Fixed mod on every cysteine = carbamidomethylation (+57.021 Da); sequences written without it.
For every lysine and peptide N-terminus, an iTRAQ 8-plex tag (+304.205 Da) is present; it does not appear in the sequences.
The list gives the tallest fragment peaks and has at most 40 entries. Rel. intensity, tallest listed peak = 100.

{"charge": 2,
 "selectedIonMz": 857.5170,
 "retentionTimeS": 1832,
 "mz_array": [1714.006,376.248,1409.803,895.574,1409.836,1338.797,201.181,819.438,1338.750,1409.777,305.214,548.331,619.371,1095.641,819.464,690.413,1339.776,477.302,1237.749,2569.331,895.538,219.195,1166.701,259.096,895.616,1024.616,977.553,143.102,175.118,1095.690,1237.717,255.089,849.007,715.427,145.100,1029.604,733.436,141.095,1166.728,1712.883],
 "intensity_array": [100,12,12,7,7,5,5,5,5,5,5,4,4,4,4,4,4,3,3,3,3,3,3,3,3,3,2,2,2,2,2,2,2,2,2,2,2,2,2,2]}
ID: ATAAAEPLLLNAVR [99%]
Molecular formula: C69[13C]7H132N21[15N]O22
Theoretical neutral mass: 1713.0092 Da
Precursor error: +6.0 ppm
Neutral mass: 1713.019 Da
Order not shown by the fragments: P7-L8, L9-V13
Peak identities: 175.118 = y1, 305.214 = whole tag, 376.248 = b1, 477.302 = b2, 548.331 = b3, 619.371 = b4, 690.413 = b5, 819.464 = b6, 849.007 = parent-NH3++, 895.574 = y8, 1024.616 = y9, 1029.604 = b8, 1095.641 = y10, 1166.701 = y11, 1237.717 = y12, 1237.749 = b10-H2O, 1338.797 = y13

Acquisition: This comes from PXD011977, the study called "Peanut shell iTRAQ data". The biological material was derived from Arachis hypogaea. The sample: run type: fraction series; material: shell; extract: high-pH reversed-phase peptide fraction; itraq channels: mixed treatment conditions. Digestion of the proteins employed trypsin. Instrument used: TripleTOF 5600.